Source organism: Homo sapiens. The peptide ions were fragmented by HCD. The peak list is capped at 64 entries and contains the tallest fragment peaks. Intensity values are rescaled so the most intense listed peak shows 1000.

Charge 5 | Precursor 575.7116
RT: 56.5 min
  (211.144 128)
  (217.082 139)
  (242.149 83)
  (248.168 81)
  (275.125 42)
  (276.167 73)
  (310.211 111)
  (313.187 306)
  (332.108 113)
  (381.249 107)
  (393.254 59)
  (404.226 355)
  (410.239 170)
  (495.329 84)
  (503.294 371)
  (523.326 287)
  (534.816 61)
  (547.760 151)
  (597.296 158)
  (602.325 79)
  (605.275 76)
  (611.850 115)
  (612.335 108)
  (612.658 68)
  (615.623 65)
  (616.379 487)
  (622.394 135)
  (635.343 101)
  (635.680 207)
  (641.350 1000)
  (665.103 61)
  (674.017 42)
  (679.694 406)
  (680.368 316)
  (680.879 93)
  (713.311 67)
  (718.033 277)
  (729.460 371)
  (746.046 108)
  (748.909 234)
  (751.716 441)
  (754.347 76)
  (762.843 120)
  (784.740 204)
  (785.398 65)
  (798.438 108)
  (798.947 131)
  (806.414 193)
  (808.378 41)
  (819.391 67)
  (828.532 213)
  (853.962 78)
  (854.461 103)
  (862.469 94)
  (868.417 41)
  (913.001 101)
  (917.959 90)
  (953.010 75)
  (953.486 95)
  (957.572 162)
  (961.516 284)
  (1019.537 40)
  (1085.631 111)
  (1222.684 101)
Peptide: ALQPLVTDDPTQVHHHQEVILVQTR
Estimated confidence: 99%
Monoisotopic mass: 2873.5148 Da
Precursor error: +2.4 ppm
Bonds covered: 21 of 24
Protein's organism: Homo sapiens
Order taken from the database: A1-Q3, T24-R25
Peak identities: [(641.350, "y16 3+"), (616.379, "y5"), (751.716, "y19 3+"), (679.694, "y17 3+"), (503.294, "y4"), (729.460, "y6"), (404.226, "y3"), (680.368, "y11 2+"), (313.187, "b3"), (523.326, "b5"), (961.516, "y16 2+"), (718.033, "y18 3+"), (748.909, "y12 2+"), (828.532, "y7"), (784.740, "y20 3+"), (410.239, "b4"), (957.572, "y8"), (597.296, "b16 3+"), (217.082, "internal TD"), (622.394, "b6"), (798.947, "y13 2+ iso1"), (211.144, "internal PL"), (611.850, "y10 2+"), (332.108, "internal TDD"), (1085.631, "y9"), (310.211, "internal PLV"), (798.438, "y13 2+"), (854.461, "y14-NH3 2+ iso1"), (1222.684, "y10"), (913.001, "y15 2+"), (953.486, "b9"), (862.469, "y14 2+"), (495.329, "a5"), (242.149, "internal LQ"), (853.962, "y14-NH3 2+"), (953.010, "y16-NH3 2+"), (276.167, "y2"), (275.125, "internal HH")]